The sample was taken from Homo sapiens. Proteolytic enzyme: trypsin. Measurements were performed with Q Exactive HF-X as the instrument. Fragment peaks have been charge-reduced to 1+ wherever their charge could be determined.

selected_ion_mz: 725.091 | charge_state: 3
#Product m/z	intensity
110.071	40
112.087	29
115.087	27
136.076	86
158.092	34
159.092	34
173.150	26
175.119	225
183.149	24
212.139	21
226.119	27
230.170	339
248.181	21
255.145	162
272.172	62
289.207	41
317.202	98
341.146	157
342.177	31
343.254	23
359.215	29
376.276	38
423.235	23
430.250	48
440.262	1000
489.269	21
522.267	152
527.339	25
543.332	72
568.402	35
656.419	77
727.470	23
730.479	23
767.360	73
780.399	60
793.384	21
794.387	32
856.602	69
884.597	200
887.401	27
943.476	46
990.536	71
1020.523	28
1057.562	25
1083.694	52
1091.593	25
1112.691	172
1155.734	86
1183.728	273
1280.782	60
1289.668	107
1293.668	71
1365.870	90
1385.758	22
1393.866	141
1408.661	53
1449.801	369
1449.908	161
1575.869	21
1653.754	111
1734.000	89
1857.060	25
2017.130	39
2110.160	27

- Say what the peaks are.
  175.119 = y1+ +R, 272.172 = y2+ +P, 440.262 = y4+ +PA, 342.177 = y6++ +QD, 780.399 = y7+ +P, 990.536 = y9+ +PI, 1289.668 = y12+ +PMA, 1857.060 = y15+ +PLK(tmt), 317.202 = b1+ +(tmt)-S, 527.339 = b3+ +PL, 884.597 = b4+ +K(tmt), 1112.691 = b6+ +PM, 1183.728 = b7+ +A, 1280.782 = b8+ +P, 1393.866 = b9+ +I, 1734.000 = b12+ +PQD, 158.092 = y1-NH3+, 255.145 = y2-NH3+, 423.235 = y4-NH3+, 289.207 = a1+, 856.602 = a4+, 1155.734 = a7+, 1365.870 = a9+, 226.119 = int PQ, 341.146 = int PQD, 568.402 = int PLK(tmt), 112.087 = imm(R-NH3), 230.170 = intact tag

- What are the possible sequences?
  (tmt)-SPLK(tmt)PMAPIPQDPAPR
Confidence in the match: confident

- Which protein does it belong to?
  Transforming acidic coiled-coil-containing protein 2 (TACC2, O95359), residues 269 to 284.

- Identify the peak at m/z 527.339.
  The peak at m/z 527.339 belongs to b3+, i.e. the first 3 residues (SPL), charge 1+.

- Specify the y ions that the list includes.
  y1, y2, y4, y6, y7, y9, y12 and y15.

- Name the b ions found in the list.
  b1, b3, b4, b6, b7, b8, b9 and b12.